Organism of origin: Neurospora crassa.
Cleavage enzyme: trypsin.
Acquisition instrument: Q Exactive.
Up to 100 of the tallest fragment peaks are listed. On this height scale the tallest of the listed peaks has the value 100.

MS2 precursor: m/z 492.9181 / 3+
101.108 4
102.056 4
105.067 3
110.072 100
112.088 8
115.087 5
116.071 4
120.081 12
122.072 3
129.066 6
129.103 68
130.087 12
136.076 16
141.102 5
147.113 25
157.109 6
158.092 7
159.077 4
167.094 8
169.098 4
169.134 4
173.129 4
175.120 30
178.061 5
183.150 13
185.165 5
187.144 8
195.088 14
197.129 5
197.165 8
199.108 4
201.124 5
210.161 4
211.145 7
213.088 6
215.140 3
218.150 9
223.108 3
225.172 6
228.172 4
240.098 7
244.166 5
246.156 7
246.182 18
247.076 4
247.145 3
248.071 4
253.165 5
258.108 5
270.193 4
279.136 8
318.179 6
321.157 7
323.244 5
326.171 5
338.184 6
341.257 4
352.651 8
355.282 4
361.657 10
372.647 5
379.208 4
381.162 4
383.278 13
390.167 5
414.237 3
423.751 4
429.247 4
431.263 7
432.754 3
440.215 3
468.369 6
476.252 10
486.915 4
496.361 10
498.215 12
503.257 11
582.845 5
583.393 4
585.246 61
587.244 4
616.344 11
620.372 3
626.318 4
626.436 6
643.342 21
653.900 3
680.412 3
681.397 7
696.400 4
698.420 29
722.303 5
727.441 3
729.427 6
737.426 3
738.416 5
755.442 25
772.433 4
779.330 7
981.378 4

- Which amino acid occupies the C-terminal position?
  Arginine, i.e. R.

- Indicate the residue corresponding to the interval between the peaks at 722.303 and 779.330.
  The gap is 57.027, which matches glycine (G), residue mass 57.021.

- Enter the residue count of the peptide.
  Residues: 12.

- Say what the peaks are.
  110.072 is imm H, 112.088 is imm R-NH3, 136.076 is imm Y, 157.109 is y1-H2O+, 158.092 is y1-NH3+, 167.094 is int(GH-CO), 173.129 is int(LS-CO), 175.120 is y1+, 195.088 is int(GH), 201.124 is int(LS), 248.071 is int(SC(+57.02)), 253.165 is b2-NH3+, 270.193 is b2+, 321.157 is y2-NH3+, 338.184 is y2+, 352.651 is y5-H2O++, 355.282 is a3+, 361.657 is y5++, 381.162 is y6-H2O++, 383.278 is b3+, 390.167 is y6++, 468.369 is a4+, 486.915 is precursor-H2O+++, 496.361 is b4+, 498.215 is y3+, 583.393 is b5+, 585.246 is y4+, 680.412 is b6-H2O+, 681.397 is b6-NH3+, 698.420 is b6+, 722.303 is y5+, 737.426 is b7-H2O+, 738.416 is b7-NH3+, 755.442 is b7+, 779.330 is y6+, 981.378 is y8+

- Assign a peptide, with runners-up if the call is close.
  RLLLSDGHSC(+57.02)YR
How sure: secure, 99%
Next best: n/a

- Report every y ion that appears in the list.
  y1, y2, y3, y4, y5, y6 and y8.